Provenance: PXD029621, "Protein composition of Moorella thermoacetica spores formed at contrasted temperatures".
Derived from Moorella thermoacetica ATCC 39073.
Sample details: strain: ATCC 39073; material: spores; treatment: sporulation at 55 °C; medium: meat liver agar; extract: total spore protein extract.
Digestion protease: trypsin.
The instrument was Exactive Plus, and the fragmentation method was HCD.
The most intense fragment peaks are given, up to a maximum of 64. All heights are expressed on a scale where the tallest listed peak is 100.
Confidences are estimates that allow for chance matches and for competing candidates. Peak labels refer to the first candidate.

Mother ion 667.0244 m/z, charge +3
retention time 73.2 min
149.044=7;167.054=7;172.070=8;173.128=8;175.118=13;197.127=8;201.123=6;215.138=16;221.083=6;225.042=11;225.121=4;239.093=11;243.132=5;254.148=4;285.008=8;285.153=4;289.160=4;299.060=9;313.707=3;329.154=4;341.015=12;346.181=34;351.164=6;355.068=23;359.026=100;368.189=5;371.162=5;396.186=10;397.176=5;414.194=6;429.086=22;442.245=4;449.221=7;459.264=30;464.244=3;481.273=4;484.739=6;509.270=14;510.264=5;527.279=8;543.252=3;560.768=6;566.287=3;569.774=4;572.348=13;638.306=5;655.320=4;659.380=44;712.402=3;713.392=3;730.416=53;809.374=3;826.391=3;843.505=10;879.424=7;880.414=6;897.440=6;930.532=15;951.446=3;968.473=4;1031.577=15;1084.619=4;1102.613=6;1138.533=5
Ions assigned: y1 +R 175.118; y2 +N 289.160; y3 +G 346.181; y4 +L 459.264; y5 +L 572.348; y6 +S 659.380; y7 +A 730.416; y8 +L 843.505; y9 +S 930.532; y10 +T 1031.577; y11 +A 1102.613; b2 +EI 243.132; b4 +GN 414.194; b5 +I 527.279; b10 897.440; b11 +A 968.473; y3-NH3 329.154; y7-H2O 712.402; y7-NH3 713.392; b2-H2O 225.121; b4-H2O 396.186; b5-H2O 509.270; b6-H2O 566.287; b7-NH3 638.306; b9-NH3 809.374; b10-H2O 879.424; b10-NH3 880.414; b11-NH3 951.446; b13-H2O 1138.533; a2 215.138; internal GN 172.070; internal SL-CO 173.128; internal SL 201.123; internal IGN 285.153
Peptide call: EIGNIGAGNAATSLASLLGNR
Confidence in the match: 99%
Alternative assignments: nothing close
Cleavages seen: 14 of 20 | Order not shown by the fragments: E1-I2, G3-N4, G6-A10